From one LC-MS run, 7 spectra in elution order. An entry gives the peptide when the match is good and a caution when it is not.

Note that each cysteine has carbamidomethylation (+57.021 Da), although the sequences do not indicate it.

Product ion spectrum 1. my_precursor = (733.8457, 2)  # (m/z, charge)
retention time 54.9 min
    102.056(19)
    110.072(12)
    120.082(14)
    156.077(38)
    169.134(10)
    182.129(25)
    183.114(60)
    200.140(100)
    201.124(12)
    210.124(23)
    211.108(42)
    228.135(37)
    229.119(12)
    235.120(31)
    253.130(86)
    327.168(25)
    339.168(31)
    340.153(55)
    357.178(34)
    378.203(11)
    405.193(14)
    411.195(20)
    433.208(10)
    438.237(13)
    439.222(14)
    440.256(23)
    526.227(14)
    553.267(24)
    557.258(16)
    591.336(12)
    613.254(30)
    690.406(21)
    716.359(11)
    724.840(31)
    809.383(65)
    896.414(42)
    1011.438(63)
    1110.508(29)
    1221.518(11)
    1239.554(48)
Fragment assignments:
156.077 → y1 +H
253.130 → y2 +P
411.195 → y4 +AS
526.227 → y5 +D
613.254 → y6 +S
809.383 → y8 +PV
405.193 → y8 2+
896.414 → y9 +S
1011.438 → y10 +D
1110.508 → y11 +V
1239.554 → y12 +E
228.135 → b2 +QV
357.178 → b3 +E
235.120 → y2-H2O
210.124 → b2-H2O
211.108 → b2-NH3
339.168 → b3-H2O
340.153 → b3-NH3
438.237 → b4-H2O
439.222 → b4-NH3
553.267 → b5-H2O
200.140 → a2
724.840 → parent-H2O 2+
201.124 → int(VE-CO)
229.119 → int(VE)
557.258 → int(PVSDAS)
102.056 → immonium E
110.072 → immonium H
Candidate: QVEVDSPVSDASPH
Match confidence: 0.99
Also possible: nothing close
Elemental formula: C61H95N17O25
Calculated mass: 1465.6685 Da
Neutral mass: 1465.677 Da

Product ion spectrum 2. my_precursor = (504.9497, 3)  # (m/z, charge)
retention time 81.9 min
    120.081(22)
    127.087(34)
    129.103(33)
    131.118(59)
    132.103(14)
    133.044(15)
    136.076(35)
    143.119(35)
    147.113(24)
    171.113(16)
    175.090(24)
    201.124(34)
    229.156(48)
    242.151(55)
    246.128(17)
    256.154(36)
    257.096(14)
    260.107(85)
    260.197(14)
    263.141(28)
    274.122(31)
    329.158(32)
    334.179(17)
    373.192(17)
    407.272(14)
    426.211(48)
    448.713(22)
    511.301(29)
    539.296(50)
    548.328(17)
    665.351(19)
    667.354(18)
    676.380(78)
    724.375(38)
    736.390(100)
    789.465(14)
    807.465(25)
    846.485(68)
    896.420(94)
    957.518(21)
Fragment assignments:
132.103 → y1 +L
676.380 → y5
789.465 → y6 +I
846.485 → y7 +G
329.158 → b3 +GRD
426.211 → b4 +P
539.296 → b5 +L
667.354 → b6 +Q
334.179 → b6 2+
724.375 → b7 +G
957.518 → y8-NH3
511.301 → a5
136.076 → immonium Y
Candidate: GRDPLQGIQRPYL
Match confidence: 0.99
Also possible: nothing close
Elemental formula: C67H109N21O19
Calculated mass: 1511.8209 Da
Protein match: Uncharacterized protein (NEMVEDRAFT_v1g243872, A7SA07)
Protein positions: 68-80
Neutral mass: 1511.827 Da

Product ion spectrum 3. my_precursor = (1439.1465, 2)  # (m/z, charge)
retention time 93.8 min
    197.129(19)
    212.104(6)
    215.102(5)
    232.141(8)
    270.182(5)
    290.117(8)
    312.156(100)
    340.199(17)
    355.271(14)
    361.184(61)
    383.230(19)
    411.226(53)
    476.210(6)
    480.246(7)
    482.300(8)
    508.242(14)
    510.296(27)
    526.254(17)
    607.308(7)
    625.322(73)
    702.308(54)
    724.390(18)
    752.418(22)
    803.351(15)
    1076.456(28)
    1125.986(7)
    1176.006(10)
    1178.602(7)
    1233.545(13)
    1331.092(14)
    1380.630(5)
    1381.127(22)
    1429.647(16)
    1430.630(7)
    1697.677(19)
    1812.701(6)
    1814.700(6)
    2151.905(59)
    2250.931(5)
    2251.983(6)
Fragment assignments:
232.141 → y2 +GR
361.184 → y3 +E
476.210 → y4 +D
702.308 → y6 +PE
803.351 → y7 +T
1697.677 → y14
1812.701 → y15 +D
2151.905 → y18 +PNK
1076.456 → y18 2+
1125.986 → y19 2+ +V
1331.092 → y23 2+
1380.630 → y24 2+ +V
215.102 → b2 +DV
312.156 → b3 +P
411.226 → b4 +V
526.254 → b5 +D
625.322 → b6 +V
724.390 → b7 +V
1178.602 → b11
508.242 → b5-H2O
607.308 → b6-H2O
383.230 → a4
1429.647 → parent-NH3 2+
197.129 → int(VP)
212.104 → int(PN)
340.199 → int(PNK)
510.296 → int(PVDVV)
1381.127 → y24 2+ isotope
Candidate: DVPVDVVPNKDGTYSCYYTPEDEGR as its M+2 isotope
Match confidence: 0.99
Also possible: nothing close
Elemental formula: C124H183N31O46S
Calculated mass: 2874.2654 Da
Protein match: Calponin-homology (CH) domain-containing protein (NEMVEDRAFT_v1g239614, A7RNL3)
Protein positions: 1911-1935
Neutral mass: 2876.278 Da (M+2 peak)

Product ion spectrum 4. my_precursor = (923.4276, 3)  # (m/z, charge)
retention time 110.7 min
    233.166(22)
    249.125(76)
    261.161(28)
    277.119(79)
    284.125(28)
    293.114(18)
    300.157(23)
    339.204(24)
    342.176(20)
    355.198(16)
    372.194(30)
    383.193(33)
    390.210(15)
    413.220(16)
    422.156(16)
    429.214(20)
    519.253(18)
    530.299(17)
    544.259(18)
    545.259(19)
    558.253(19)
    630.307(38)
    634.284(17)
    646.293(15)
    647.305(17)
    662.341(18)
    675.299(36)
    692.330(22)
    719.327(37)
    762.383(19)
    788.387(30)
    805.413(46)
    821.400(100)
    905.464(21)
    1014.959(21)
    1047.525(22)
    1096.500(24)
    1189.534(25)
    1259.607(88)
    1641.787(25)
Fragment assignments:
519.253 → y4
634.284 → y5 +D
762.383 → y6 +K
1047.525 → y8 +WV
1259.607 → y10 +PD
630.307 → y10 2+
1641.787 → y14
821.400 → y14 2+
1014.959 → y17 2+ +EEE
1096.500 → y18 2+ +Y
277.119 → b2 +EF
390.210 → b3 +L
1189.534 → b20 2+
372.194 → b3-H2O
429.214 → b4-H2O
558.253 → b5-H2O
249.125 → a2
233.166 → int(FL-CO)
261.161 → int(FL)
284.125 → int(EPG)
293.114 → int(EY)
300.157 → int(LGE)
383.193 → int(PGEV)
422.156 → int(EYE)
Candidate: EFLGEYEEEPGEVPDWVKDETNR as its M+1 isotope
Match confidence: 0.99
Also possible: nothing close
Elemental formula: C122H175N29O45
Calculated mass: 2766.2297 Da
Protein match: Reticulocalbin-3 (NEMVEDRAFT_v1g190767, A7SKE6)
Protein positions: 207-229
Neutral mass: 2767.261 Da (M+1 peak)

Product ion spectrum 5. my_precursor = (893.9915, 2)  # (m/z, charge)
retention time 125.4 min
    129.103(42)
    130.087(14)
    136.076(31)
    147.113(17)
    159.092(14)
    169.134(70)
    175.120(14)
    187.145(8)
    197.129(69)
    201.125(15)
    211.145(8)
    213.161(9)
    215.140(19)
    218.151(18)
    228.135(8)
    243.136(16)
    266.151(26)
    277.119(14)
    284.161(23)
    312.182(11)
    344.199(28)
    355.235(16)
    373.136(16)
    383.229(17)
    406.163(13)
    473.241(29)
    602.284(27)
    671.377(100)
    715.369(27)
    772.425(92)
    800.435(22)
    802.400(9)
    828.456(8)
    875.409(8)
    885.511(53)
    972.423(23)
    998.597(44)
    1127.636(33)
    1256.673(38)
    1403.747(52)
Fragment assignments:
147.113 → y1 +K
218.151 → y2 +A
671.377 → y6
772.425 → y7 +T
885.511 → y8 +L
998.597 → y9 +L
1127.636 → y10 +E
1256.673 → y11 +E
1403.747 → y12 +F
800.435 → y14 2+ +PV
284.161 → b3 +VSP
383.229 → b4 +V
129.103 → y1-H2O
130.087 → y1-NH3
201.125 → y2-NH3
266.151 → b3-H2O
355.235 → a4
169.134 → int(PV-CO)
187.145 → int(LT-CO)
197.129 → int(PV)
215.140 → int(LT)
228.135 → int(NL)
243.136 → int(EL)
277.119 → int(FE)
344.199 → int(PVF)
406.163 → int(FEE)
473.241 → int(PVFE)
602.284 → int(PVFEE)
715.369 → int(PVFEEL)
Candidate: VSPVFEELLTPENLAK as its M+1 isotope
Match confidence: 0.99
Also possible: nothing close
Elemental formula: C82H132N18O26
Calculated mass: 1784.9560 Da
Protein match: G-protein coupled receptors family 1 profile domain-containing protein (NEMVEDRAFT_v1g221088, A7T1W3)
Protein positions: 507-522
Neutral mass: 1785.968 Da (M+1 peak)

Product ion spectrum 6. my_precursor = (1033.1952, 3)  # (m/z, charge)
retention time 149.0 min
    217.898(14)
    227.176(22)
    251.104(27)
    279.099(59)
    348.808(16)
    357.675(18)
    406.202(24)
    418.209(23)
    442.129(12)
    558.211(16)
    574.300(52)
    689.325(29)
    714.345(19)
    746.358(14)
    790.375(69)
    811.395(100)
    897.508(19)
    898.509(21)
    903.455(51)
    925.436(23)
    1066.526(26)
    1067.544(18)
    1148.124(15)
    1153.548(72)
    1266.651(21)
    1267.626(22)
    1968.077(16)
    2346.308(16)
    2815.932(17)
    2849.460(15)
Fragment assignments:
418.209 → y3 +NER
574.300 → y5 +GV
689.325 → y6 +D
790.375 → y7 +T
903.455 → y8 +L
1066.526 → y9 +Y
1153.548 → y10 +S
1266.651 → y11 +L
227.176 → b2 +LI
251.104 → int(SY)
Candidate: LILSDDKEVLADTCWALSYLTDGVNER as its M+1 isotope
Match confidence: 0.90
Also possible: nothing close
Elemental formula: C135H214N34O47S
Calculated mass: 3095.5121 Da
Protein match: Importin subunit alpha (NEMVEDRAFT_v1g195115, A7T055)
Protein positions: 249-275
Neutral mass: 3096.564 Da (M+1 peak)

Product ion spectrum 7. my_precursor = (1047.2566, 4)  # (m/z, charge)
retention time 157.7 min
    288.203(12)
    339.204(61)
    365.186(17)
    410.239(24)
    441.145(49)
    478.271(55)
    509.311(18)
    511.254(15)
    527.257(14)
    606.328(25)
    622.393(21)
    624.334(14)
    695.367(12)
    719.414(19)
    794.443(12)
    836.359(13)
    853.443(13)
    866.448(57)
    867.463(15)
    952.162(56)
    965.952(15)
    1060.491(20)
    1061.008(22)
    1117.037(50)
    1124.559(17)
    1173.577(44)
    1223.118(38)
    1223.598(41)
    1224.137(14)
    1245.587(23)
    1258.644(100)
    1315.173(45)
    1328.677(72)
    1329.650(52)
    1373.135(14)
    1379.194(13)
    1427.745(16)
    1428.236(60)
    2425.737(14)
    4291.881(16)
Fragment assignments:
365.186 → y3 +MSK
478.271 → y4 +L
606.328 → y5 +Q
719.414 → y6 +L
1124.559 → y9 +EEF
527.257 → b5
Candidate: NLGQNPTDEEIREMIKEVDEDGSGSIGFEEFLQLMSK as its M+1 isotope
Match confidence: 0.60
Also possible: something unlisted, probability 0.40
Neutral mass: 4184.997 Da (M+1 peak)

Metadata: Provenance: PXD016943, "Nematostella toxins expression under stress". Organism: Nematostella vectensis. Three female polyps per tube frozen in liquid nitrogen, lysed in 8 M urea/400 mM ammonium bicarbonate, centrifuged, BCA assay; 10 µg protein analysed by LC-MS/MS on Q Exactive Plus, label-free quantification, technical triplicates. Experimental condition: material: whole polyps (3 females pooled); strain: North Carolina population; treatment: control (20 °C, normal conditions). Peptides were produced with trypsin as the protease. Which fragmentation method? HCD.